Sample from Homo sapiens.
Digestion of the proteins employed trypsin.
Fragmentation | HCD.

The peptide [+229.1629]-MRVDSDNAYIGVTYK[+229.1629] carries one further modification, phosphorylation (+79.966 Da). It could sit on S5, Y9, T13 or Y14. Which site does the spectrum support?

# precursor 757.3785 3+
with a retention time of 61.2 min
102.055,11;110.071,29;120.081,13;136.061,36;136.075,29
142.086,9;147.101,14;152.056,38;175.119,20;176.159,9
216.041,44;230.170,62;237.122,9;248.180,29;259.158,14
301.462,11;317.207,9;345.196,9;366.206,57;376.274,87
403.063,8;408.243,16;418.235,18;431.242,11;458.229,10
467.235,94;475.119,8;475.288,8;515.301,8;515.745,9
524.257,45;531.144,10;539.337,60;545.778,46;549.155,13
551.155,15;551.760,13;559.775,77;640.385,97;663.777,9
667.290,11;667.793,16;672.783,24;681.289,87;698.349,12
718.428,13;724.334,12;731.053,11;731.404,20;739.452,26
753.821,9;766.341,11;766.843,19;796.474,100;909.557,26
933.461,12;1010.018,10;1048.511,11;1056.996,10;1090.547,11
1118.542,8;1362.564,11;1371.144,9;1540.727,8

Site = Y9; peptide = [+229.1629]-MRVDSDNAY[+79.9663]IGVTYK[+229.1629]. What is seen for b6 2+ at 467.235, b7 2+ at 524.257 and b8 2+ at 559.775 fits Y9 and does not fit S5. Compatible with y3 at 640.385, b9 2+ at 681.289 and y5 at 796.474: Y9. Not compatible: T13. A fit to y3 at 640.385, b9 2+ at 681.289 and y5 at 796.474 is obtained with Y9 and not with Y14.

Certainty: 0.99
Fragment matches: 136.075 [Imm-Y], 216.041 [Imm-Y(ph)], 230.170 [intact tag], 259.158 [b2 2+], 366.206 [b4 2+], 376.274 [y1], 458.229 [b6-H2O 2+], 467.235 [b6 2+], 515.745 [b7-NH3 2+], 524.257 [b7 2+], 539.337 [y2], 559.775 [b8 2+], 640.385 [y3], 672.783 [b9-NH3 2+], 681.289 [b9 2+], 731.404 [b4], 739.452 [y4], 766.341 [b11 2+], 766.843 [b11 2+ iso1], 796.474 [y5], 909.557 [y6], 933.461 [b6], 1090.547 [a8], 1118.542 [b8]